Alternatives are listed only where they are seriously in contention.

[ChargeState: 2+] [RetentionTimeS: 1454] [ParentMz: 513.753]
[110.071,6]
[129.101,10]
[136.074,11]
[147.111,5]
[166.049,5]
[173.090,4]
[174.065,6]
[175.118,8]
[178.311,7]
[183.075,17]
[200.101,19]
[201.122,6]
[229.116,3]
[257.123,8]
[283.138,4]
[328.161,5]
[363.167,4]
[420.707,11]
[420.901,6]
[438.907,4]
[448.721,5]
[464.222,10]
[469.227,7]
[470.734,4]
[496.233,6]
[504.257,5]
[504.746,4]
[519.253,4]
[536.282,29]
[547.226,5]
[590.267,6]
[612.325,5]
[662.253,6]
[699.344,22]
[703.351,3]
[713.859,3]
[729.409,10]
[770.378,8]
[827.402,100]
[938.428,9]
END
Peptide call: AQGAYPTYR
Confidence: near certain, 99%
Modified residues: none
Elemental formula: C46H67N13O14
Monoisotopic mass: 1025.4930 Da
Explained intensity: 63%
Measured neutral mass: 1025.491 Da
Residues the ladder does not order: A1-Q2, P6-Y8
Identified fragments: y1 (175.118); y4 (536.282); y5 (699.344); y6 (770.378); y7 (827.402); b2 (200.101); b3 (257.123); b4 (328.161); y4-NH3 (519.253); y8-NH3 (938.428); y8-H2O(2+) (469.227); b2-NH3 (183.075); precursor-H2O(2+) (504.746); imm(Y) (136.074)

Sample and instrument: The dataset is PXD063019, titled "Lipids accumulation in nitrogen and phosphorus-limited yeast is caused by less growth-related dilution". Species listed for the study: Yarrowia lipolytica and Rhodotorula toruloides. Experimental condition: strain: IFO0880; material: cells; method: label-free data-dependent acquisition, Orbitrap Fusion Lumos. Enzyme: trypsin. The spectra were recorded with HCD fragmentation.